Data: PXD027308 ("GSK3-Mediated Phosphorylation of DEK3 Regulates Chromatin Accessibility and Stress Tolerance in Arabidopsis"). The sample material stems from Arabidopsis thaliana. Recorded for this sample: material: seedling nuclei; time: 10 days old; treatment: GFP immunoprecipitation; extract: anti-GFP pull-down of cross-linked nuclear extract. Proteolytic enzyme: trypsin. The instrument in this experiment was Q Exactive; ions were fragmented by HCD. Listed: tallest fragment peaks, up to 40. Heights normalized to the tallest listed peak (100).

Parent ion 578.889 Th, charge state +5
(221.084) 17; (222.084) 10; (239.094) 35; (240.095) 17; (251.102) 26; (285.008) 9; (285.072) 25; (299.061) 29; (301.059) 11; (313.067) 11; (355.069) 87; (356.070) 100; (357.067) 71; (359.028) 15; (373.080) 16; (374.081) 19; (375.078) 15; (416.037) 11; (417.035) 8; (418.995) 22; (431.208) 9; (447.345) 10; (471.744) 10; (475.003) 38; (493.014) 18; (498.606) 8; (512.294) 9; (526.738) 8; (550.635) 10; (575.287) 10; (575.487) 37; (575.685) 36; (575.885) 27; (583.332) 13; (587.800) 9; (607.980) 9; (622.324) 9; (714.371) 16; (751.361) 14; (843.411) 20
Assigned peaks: no assignments
Top hit: unassigned